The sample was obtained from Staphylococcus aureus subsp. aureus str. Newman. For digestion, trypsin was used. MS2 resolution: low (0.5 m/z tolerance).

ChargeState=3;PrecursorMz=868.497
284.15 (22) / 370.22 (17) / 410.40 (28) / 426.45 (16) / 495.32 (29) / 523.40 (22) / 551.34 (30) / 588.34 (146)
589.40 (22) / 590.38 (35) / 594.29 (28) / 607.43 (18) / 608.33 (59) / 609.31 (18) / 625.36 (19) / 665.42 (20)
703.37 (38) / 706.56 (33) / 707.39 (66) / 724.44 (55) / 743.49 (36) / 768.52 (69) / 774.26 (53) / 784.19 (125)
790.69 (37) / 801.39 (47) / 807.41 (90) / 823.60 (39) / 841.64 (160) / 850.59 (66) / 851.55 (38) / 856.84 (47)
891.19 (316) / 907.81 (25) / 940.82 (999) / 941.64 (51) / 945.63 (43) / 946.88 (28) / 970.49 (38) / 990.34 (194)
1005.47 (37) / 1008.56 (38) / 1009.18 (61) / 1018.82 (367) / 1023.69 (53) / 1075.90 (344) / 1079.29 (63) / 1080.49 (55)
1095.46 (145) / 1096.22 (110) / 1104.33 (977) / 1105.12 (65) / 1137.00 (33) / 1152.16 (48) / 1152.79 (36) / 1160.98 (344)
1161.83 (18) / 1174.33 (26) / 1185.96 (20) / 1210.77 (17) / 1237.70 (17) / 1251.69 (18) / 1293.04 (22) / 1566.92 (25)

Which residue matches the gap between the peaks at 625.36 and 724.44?
The gap is 99.08, which matches valine (V), residue mass 99.07.

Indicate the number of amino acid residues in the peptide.
A total of 25 residues.

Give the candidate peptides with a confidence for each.
  LAVIGNGVVVDPVALLKELDGLNER: 99%

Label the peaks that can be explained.
284.15 is b3; 551.34 is b6-NH3; 588.34 is y5; 589.40 is y5 M+1; 625.36 is b7; 703.37 is y6; 706.56 is b8-H2O; 707.39 is b8-NH3; 724.44 is b8; 784.19 is y14^2+; 807.41 is y23^3+; 823.60 is b9; 841.64 is y15^2+; 891.19 is y16^2+; 940.82 is y17^2+; 945.63 is y8; 990.34 is y18^2+; 1008.56 is b20^2+; 1018.82 is y19^2+; 1075.90 is y20^2+; 1095.46 is y21-H2O^2+ or y21-NH3^2+; 1104.33 is y21^2+; 1160.98 is y22^2+; 1566.92 is y14